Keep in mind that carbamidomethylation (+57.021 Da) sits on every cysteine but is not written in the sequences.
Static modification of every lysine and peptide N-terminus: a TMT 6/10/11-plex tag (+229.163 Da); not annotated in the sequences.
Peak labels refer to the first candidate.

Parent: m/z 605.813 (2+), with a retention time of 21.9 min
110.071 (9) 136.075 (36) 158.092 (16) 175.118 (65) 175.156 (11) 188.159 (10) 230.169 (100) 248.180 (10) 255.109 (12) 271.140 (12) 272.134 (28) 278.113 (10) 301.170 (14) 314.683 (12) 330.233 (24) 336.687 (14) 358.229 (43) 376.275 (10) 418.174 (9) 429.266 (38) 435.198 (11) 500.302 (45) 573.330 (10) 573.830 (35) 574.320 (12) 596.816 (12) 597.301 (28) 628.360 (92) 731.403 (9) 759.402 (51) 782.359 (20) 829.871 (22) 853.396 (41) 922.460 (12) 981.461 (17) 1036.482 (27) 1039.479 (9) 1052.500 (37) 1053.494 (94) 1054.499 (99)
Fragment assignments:
m/z 175.118: y1 +R
m/z 782.359: y6
m/z 853.396: y7 +A
m/z 358.229: b1 +Q
m/z 429.266: b2 +A
m/z 500.302: b3 +A
m/z 628.360: b4 +Q
m/z 759.402: b5 +M
m/z 922.460: b6 +Y
m/z 158.092: y1-NH3
m/z 272.134: y2-NH3
m/z 435.198: y3-NH3
m/z 330.233: a1
m/z 731.403: a5
m/z 597.301: precursor-NH3++
m/z 271.140: AAQ internal
m/z 278.113: YN internal
m/z 136.075: imm. Y
m/z 230.169: cleaved tag
Peptide: QAAQMYNR
Confidence: very high
Bonds covered: 7 of 7
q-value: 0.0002

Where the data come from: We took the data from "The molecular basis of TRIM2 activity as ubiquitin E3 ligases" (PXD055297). Species in the dataset: Homo sapiens and Mus musculus. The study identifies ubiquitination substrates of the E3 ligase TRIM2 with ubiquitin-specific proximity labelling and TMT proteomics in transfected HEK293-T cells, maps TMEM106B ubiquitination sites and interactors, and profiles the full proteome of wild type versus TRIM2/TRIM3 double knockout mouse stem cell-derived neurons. Recorded for this sample: method: TMT isobaric labelling, high pH reversed-phase fractionation, nanoLC-MS/MS DDA; fraction: fraction 7. Proteins were cut into peptides with trypsin. Fragment ions were generated by HCD.